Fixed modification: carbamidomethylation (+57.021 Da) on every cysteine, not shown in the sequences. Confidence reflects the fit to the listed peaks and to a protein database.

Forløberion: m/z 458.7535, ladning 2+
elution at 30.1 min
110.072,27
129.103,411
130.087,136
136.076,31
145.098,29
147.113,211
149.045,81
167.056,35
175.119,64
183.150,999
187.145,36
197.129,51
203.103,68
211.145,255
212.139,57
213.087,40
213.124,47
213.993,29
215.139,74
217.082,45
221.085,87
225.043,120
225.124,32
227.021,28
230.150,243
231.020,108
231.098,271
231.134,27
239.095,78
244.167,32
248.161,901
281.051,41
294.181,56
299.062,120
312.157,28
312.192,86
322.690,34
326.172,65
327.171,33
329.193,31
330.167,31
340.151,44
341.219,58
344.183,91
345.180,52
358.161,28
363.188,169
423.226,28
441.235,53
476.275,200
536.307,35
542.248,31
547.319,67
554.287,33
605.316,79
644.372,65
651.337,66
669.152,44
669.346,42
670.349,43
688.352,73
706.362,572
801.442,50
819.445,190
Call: PLTELDTK
P(correct): 99%
Elemental formula: C40H69N9O15
Precursor mass error: +1.2 ppm
Matched intensity: 80%
Taxon: Homo sapiens
Neutral mass: 915.492 Da
Order not fixed by the main ion series: none
Labelled peaks: 129.103 = y1-18 | 130.087 = y1-17 | 147.113 = y1 | 183.150 = a2 | 187.145 = int(LT-28) | 197.129 = int(LT-18) | 203.103 = int(TE-28) | 211.145 = b2 | 213.087 = int(TE-18) | 215.139 = int(LT) | 217.082 = int(DT) | 230.150 = y2-18 | 231.098 = int(TE) | 231.134 = y2-17 | 248.161 = y2 | 294.181 = b3-18 | 312.157 = int(LDT-18) | 312.192 = b3 | 326.172 = int(LTE-18) | 330.167 = int(LDT) | 340.151 = int(ELD-18) | 344.183 = int(LTE) | 345.180 = y3-18 | 358.161 = int(ELD) | 363.188 = y3 | 423.226 = b4-18 | 441.235 = b4 | 476.275 = y4 | 536.307 = b5-18 | 605.316 = y5 | 651.337 = b6-18 | 669.346 = b6 | 688.352 = y6-18 | 706.362 = y6 | 801.442 = y7-18 | 819.445 = y7

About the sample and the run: Species of origin: Homo sapiens. The data were collected using HCD fragmentation.